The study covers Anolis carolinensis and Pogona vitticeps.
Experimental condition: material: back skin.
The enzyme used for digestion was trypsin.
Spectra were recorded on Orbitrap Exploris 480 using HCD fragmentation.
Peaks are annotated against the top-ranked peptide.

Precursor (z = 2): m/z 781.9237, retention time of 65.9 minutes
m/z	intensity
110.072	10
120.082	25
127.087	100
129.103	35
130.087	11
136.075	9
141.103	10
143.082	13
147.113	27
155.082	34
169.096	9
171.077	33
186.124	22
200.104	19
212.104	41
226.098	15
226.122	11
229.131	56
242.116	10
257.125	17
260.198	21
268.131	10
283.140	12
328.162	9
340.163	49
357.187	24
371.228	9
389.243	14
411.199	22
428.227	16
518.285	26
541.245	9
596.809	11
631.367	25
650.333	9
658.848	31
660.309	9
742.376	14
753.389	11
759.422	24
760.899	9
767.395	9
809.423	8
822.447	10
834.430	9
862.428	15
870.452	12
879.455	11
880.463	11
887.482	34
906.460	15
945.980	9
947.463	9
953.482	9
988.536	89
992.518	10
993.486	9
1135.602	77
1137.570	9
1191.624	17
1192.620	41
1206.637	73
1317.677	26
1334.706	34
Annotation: 120.082 is imm(F); 129.103 is y_1-H2O; 130.087 is y_1-NH3; 147.113 is y_1; 200.104 is internal QA; 212.104 is b_2-NH3; 229.131 is b_2; 257.125 is internal QQ; 260.198 is y_2; 340.163 is b_3-NH3; 357.187 is b_3; 371.228 is y_3-H2O; 389.243 is y_3; 411.199 is b_4-NH3; 428.227 is b_4; 518.285 is y_4; 631.367 is y_5; 658.848 is y_11-H2O^2; 753.389 is y_12^2; 759.422 is y_6; 870.452 is y_7-NH3; 887.482 is y_7; 988.536 is y_8; 1135.602 is y_9; 1206.637 is y_10; 1317.677 is y_11-NH3; 1334.706 is y_11
Likeliest peptide: GK(+43.01)QAFTQQIEELK [0.90]
Matched intensity: 60%
Measured neutral mass: 1561.833 Da
Order not shown by the fragments: none